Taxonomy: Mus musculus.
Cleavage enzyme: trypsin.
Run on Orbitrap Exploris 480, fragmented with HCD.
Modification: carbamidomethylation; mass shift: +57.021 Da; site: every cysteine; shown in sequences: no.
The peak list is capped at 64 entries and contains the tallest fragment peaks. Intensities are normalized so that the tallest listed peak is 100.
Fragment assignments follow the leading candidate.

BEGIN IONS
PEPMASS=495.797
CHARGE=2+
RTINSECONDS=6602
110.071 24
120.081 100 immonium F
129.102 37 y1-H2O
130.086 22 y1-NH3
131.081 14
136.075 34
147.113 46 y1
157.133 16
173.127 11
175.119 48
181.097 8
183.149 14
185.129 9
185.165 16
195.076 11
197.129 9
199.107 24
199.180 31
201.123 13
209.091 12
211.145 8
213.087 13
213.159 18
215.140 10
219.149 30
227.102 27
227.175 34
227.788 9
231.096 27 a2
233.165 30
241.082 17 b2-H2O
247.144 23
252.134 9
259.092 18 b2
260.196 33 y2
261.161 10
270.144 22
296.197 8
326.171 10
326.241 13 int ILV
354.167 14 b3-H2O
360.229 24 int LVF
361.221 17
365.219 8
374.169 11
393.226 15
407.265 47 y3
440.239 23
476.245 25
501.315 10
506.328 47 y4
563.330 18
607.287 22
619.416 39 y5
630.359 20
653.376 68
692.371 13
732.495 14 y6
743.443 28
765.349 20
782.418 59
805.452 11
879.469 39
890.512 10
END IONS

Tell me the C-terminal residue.
K = lysine.

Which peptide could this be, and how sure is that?
EEILVFIK - almost certain, 99%
Apparently also in the isolation window: IPEFIAFR, 2+, precursor 496.78. Ions: y1 175.119, b2 211.145, y3 393.226, y5 653.376, y6 782.418, y7 879.469